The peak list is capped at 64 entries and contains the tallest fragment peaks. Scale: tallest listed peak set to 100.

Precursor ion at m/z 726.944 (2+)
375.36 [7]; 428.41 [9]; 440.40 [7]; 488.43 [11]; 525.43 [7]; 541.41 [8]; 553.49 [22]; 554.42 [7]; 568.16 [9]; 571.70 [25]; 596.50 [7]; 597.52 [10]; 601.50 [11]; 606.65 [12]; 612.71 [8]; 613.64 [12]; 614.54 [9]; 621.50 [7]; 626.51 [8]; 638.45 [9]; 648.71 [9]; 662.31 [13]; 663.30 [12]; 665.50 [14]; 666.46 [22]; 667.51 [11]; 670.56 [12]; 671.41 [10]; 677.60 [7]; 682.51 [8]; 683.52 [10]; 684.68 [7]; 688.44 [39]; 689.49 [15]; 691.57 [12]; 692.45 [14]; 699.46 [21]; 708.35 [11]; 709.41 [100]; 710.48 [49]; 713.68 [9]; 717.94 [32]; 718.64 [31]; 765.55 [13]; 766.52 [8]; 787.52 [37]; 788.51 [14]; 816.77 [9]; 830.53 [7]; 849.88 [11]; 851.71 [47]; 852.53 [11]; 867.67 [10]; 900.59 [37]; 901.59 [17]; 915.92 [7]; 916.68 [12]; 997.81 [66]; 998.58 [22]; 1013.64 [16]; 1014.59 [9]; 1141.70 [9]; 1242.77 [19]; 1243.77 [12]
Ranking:
#1 PLTQLLVSLLAER (99%)
Elemental formula: C66H117N17O19 | Calculated monoisotopic mass: 1451.8712 Da | Bonds covered: 9 of 12 | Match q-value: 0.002 | Organism: Chlamydomonas reinhardtii | Neutral mass: 1451.873 Da | Order taken from the database: P1-L2, A11-R13
Annotated peaks:
375.36 [7] "y3+"; 428.41 [9] "unassigned"; 440.40 [7] "b4+"; 488.43 [11] "y4+"; 525.43 [7] "a5+"; 541.41 [8] "unassigned"; 553.49 [22] "b5+"; 554.42 [7] "b5+ isotope"; 568.16 [9] "unassigned"; 571.70 [25] "unassigned"; 596.50 [7] "unassigned"; 597.52 [10] "unassigned"; 601.50 [11] "y5+"; 606.65 [12] "unassigned"; 612.71 [8] "unassigned"; 613.64 [12] "unassigned"; 614.54 [9] "unassigned"; 621.50 [7] "unassigned"; 626.51 [8] "unassigned"; 638.45 [9] "a6+"; 648.71 [9] "unassigned"; 662.31 [13] "unassigned"; 663.30 [12] "unassigned"; 665.50 [14] "unassigned"; 666.46 [22] "b6+"; 667.51 [11] "b6+ isotope"; 670.56 [12] "unassigned"; 671.41 [10] "unassigned"; 677.60 [7] "unassigned"; 682.51 [8] "unassigned"; 683.52 [10] "unassigned"; 684.68 [7] "unassigned"; 688.44 [39] "y6+"; 689.49 [15] "y6+ isotope"; 691.57 [12] "unassigned"; 692.45 [14] "unassigned"; 699.46 [21] "unassigned"; 708.35 [11] "unassigned"; 709.41 [100] "unassigned"; 710.48 [49] "unassigned"; 713.68 [9] "unassigned"; 717.94 [32] "prec-H2O++"; 718.64 [31] "unassigned"; 765.55 [13] "b7+"; 766.52 [8] "b7+ isotope"; 787.52 [37] "y7+"; 788.51 [14] "y7+ isotope"; 816.77 [9] "unassigned"; 830.53 [7] "unassigned"; 849.88 [11] "unassigned"; 851.71 [47] "unassigned"; 852.53 [11] "unassigned"; 867.67 [10] "unassigned"; 900.59 [37] "y8+"; 901.59 [17] "y8+ isotope"; 915.92 [7] "unassigned"; 916.68 [12] "unassigned"; 997.81 [66] "unassigned"; 998.58 [22] "unassigned"; 1013.64 [16] "y9+"; 1014.59 [9] "y9+ isotope"; 1141.70 [9] "y10+"; 1242.77 [19] "y11+"; 1243.77 [12] "y11+ isotope"

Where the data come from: In terms of species, the sample is from Chlamydomonas reinhardtii. Sample details: run type: fraction series; material: whole cells; fraction: 50. Enzyme: trypsin. Fragmentation = CID. Fragment masses are of low resolution, good to about 0.5 m/z.